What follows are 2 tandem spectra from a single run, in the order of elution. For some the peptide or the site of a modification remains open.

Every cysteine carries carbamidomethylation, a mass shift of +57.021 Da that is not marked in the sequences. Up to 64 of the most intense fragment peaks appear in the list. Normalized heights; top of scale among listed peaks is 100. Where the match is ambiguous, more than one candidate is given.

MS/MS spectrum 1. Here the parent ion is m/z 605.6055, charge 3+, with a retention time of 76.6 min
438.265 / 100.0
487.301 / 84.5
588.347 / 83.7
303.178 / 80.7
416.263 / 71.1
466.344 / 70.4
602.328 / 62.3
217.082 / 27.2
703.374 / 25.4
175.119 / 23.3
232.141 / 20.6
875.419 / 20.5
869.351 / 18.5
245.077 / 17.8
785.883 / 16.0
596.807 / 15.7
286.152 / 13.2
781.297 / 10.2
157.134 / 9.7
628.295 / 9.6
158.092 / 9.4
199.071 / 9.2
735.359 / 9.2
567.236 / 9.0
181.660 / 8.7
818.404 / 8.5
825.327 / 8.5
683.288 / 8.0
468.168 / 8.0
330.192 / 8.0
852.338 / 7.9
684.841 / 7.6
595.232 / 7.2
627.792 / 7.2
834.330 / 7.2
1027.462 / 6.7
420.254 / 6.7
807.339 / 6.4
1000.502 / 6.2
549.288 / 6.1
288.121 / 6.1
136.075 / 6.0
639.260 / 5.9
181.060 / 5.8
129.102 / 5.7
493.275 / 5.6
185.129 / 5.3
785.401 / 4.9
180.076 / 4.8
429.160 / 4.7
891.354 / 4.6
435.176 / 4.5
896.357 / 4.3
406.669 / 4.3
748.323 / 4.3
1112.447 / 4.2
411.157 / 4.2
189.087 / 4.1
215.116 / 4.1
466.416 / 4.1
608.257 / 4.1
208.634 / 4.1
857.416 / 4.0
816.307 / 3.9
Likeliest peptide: DETTIVEGAGDTDAIAGR plus an aluminium ion in place of three protons (+23.958 Da), site not determined, 90%
Peak annotations:
* 487.301 = y5
* 303.178 = y3
* 416.263 = y4
* 602.328 = y6
* 217.082 = a2
* 703.374 = y7
* 175.119 = y1
* 232.141 = y2
* 875.419 = y9
* 869.351 = b8
* 245.077 = b2
* 286.152 = y3-17
* 157.134 = int. AI-28
* 158.092 = y1-17
* 818.404 = y8
* 288.121 = int. TDA
* 185.129 = int. AI
* 429.160 = b4-18
* 1112.447 = b11
* 215.116 = y2-17
* 208.634 = y4^2
* 857.416 = y9-18

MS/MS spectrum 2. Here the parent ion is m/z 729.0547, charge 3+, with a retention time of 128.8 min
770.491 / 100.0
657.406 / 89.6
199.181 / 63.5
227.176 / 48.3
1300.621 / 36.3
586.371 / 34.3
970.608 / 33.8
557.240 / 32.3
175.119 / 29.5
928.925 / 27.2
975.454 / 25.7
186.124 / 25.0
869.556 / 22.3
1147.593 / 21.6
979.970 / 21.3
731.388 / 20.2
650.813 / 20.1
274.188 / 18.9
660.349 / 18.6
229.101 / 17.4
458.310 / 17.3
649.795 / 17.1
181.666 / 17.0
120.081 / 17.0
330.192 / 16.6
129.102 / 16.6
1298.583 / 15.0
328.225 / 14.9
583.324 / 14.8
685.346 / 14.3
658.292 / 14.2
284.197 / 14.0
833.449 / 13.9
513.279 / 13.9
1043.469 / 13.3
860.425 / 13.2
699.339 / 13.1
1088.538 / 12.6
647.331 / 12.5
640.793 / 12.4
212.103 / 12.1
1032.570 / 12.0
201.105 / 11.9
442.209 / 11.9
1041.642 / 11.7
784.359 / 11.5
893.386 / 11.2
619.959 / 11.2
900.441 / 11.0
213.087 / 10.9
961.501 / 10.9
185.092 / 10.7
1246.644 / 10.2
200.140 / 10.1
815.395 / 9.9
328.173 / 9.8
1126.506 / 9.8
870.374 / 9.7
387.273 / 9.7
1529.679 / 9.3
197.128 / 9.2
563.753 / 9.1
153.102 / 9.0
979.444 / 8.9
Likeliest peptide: KT[Dehydrated]DDVAGDGTTTATVLAQALVR, 30% / KTD[Dehydrated]DVAGDGTTTATVLAQALVR, 15% / KTDD[Dehydrated]VAGDGTTTATVLAQALVR, 15% / KTDDVAGD[Dehydrated]GTTTATVLAQALVR, 10%
Peak annotations for the leading candidate:
* 770.491 = y7
* 657.406 = y6
* 586.371 = y5
* 970.608 = y9
* 175.119 = y1
* 869.556 = y8
* 274.188 = y2
* 458.310 = y4
* 649.795 = b14-18^2
* 1298.583 = b14-18
* 284.197 = int. VLA
* 1043.469 = b11
* 699.339 = b15-18^2
* 1041.642 = y10
* 784.359 = b8
* 213.087 = b4-17^2
* 1126.506 = b12-18
* 387.273 = y3
* 563.753 = b12-18^2

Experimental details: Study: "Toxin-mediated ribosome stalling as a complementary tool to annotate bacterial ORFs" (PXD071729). The sample material stems from Mycobacterium tuberculosis H37Rv. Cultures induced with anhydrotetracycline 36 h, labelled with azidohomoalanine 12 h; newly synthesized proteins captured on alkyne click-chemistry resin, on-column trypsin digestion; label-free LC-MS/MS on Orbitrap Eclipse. enzyme=trypsin. Instrument = Orbitrap Eclipse.